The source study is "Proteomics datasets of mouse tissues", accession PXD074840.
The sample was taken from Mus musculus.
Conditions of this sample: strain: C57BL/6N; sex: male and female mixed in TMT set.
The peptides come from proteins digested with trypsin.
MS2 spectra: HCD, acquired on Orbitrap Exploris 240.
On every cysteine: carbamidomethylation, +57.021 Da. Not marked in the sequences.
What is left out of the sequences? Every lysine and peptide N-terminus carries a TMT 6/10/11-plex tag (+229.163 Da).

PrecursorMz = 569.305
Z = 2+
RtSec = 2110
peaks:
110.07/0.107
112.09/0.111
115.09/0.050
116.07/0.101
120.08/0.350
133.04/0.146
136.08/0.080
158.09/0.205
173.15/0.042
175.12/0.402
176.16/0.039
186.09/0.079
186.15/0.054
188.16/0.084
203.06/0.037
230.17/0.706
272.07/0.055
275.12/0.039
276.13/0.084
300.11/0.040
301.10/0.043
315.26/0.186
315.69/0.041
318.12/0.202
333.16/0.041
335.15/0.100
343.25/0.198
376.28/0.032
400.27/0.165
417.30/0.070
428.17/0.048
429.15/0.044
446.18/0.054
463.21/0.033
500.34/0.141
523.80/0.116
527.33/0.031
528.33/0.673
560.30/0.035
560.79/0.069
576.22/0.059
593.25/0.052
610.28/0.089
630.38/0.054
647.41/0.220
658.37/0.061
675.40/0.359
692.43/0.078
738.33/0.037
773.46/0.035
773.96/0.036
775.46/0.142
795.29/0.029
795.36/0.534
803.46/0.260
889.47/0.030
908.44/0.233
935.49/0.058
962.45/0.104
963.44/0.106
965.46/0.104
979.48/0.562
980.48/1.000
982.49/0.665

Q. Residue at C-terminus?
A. Arginine, R.

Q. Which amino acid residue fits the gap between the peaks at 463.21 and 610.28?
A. Difference 147.07, in line with phenylalanine (F) (residue mass 147.07).

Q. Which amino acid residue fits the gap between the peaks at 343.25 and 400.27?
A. The difference is 57.02, which corresponds to glycine (G), residue mass 57.02.

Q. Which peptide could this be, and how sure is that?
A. LGQFQCR
Match probability: 0.99
Could also be: -

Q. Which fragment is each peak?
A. 112.09 -> imm R-NH3, 120.08 -> imm F, 133.04 -> imm C(cam), 158.09 -> y1-NH3, 175.12 -> y1, 186.09 -> internal GQ, 230.17 -> tag ion, 276.13 -> internal QF, 315.26 -> a1, 318.12 -> y2-NH3, 333.16 -> internal GQF, 335.15 -> y2, 343.25 -> b1, 400.27 -> b2, 446.18 -> y3-NH3, 463.21 -> y3, 500.34 -> a3, 528.33 -> b3, 560.30 -> p-H2O++, 560.79 -> p-NH3++, 593.25 -> y4-NH3, 610.28 -> y4, 647.41 -> a4, 658.37 -> b4-NH3, 675.40 -> b4, 738.33 -> y5, 775.46 -> a5, 795.36 -> y6, 803.46 -> b5

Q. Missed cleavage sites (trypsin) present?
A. Count: 0.

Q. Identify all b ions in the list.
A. b1, b2, b3, b4 and b5.

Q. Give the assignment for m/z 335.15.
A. m/z 335.15 is labelled y2, which refers to the last 2 residues (CR), charge 1+.

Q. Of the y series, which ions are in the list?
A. y1, y2, y3, y4, y5 and y6.